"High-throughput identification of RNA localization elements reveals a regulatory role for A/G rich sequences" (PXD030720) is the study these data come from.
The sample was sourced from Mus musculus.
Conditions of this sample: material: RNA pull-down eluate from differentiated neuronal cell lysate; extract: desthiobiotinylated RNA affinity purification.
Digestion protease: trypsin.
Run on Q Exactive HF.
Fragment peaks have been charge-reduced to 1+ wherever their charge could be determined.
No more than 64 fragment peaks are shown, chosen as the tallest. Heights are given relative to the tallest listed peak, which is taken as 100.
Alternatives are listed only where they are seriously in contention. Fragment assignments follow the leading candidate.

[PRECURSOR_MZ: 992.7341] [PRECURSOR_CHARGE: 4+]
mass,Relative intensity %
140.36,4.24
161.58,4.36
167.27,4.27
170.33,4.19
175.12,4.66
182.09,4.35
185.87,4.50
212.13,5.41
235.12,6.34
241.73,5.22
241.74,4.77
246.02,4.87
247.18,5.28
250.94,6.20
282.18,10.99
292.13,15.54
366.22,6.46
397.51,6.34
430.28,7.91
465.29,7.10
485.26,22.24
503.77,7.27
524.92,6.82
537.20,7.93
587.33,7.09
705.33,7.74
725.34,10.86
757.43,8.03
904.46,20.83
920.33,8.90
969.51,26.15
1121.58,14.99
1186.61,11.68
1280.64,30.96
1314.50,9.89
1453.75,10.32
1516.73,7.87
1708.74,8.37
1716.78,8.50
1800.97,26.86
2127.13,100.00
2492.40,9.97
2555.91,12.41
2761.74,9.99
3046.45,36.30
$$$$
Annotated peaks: 175.12 [y(1)]; 430.28 [y(4)]; 757.43 [y(7)]; 969.51 [y(9)]; 485.26 [y(9)++]; 1800.97 [y(17)]; 2127.13 [y(20)]; 1121.58 [y(21)++]; 3046.45 [y(29)]; 282.18 [b(3)-H2O]; 904.46 [b(8)-H2O]; 1708.74 [b(16)-H2O]; 235.12 [internal PH]; 292.13 [internal YQ]
Peptide call: VTVYQMSLPSDSTGMEDPTQPHIVGIQSPDQQAALAR
Probability: 60%